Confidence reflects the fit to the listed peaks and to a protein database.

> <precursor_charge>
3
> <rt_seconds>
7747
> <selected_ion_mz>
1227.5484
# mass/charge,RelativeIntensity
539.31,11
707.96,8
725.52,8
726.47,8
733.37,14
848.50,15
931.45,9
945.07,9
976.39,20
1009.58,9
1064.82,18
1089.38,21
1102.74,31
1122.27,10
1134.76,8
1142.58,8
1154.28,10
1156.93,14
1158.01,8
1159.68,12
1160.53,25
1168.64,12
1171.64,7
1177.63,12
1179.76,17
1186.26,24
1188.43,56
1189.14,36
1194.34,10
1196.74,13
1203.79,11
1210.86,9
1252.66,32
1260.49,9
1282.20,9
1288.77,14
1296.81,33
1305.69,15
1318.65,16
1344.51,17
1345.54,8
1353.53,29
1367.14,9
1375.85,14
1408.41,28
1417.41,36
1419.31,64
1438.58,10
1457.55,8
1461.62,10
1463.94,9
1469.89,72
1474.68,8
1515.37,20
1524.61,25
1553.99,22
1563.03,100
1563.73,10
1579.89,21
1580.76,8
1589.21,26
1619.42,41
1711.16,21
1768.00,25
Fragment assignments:
733.37: y6
848.50: y7
976.39: y8
1089.38: y9
1160.53: y10
945.07: y14 2+
1009.58: y15 2+
1102.74: y17 2+
1188.43: y19 2+
1252.66: y20 2+
1375.85: y22 2+
1419.31: y23 2+
1469.89: y24 2+
1563.03: y25 2+
1619.42: y26 2+
931.45: b8
1177.63: b10
1305.69: b11
1196.74: b19 2+
1296.81: b21 2+
1353.53: b22 2+
1417.41: b23 2+
1474.68: b24 2+
1524.61: b25 2+
1589.21: b26 2+
1711.16: b28 2+
1768.00: b29 2+
1142.58: y10-H2O
1179.76: y19-H2O 2+
539.31: b5-H2O
725.52: b6-H2O
1408.41: b23-H2O 2+
1515.37: b25-H2O 2+
1579.89: b26-H2O 2+
Peptide call: DNLTLWTSDMQGDGEEQNK(+229.16)EALQDVEDENQ [very strong]
Monoisotopic mass: 3679.6271 Da
Bonds covered: 20 of 29
Source protein: 14-3-3 protein epsilon (YWHAE, P62258)
Residues: 226-255
Taxon: Homo sapiens
Neutral mass: 3679.623 Da

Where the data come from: The analysed material came from Homo sapiens. Experimental condition: strain: SH-SY5Y; material: cell lysate; extract: streptavidin enrichment of probe-labelled proteins. The proteins had been digested by trypsin. Run on Orbitrap Fusion Lumos, fragmented with CID. Expect fragment mass errors of up to 0.5 m/z.